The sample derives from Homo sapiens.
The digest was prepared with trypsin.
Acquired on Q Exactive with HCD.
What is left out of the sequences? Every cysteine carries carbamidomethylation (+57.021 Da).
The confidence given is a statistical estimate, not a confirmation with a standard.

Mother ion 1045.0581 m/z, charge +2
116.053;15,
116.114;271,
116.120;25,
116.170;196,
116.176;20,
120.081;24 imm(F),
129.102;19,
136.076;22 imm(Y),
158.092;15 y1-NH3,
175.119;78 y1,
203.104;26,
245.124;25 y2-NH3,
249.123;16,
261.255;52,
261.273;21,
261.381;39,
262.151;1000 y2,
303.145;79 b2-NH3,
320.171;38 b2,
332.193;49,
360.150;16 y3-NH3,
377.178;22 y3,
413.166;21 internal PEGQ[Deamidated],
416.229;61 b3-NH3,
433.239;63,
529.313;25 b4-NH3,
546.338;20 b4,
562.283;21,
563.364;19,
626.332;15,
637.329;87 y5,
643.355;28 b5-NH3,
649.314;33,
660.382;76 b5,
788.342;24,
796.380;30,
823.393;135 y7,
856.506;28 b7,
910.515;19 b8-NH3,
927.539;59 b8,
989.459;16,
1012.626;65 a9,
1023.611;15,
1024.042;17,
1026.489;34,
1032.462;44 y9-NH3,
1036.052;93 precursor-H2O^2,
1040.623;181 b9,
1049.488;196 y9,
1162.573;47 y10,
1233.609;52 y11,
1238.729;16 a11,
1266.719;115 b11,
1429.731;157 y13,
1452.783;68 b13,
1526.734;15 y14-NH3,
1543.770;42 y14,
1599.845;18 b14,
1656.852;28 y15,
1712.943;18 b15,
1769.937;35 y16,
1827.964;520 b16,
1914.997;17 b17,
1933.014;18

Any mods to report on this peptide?
Yes, specifically deamidation on Q13.

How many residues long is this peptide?
Peptide length = 18 residues.

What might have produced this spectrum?
YRILNPVAIPEGQ[Deamidated]FIDSR
Conf.: near certain, 98%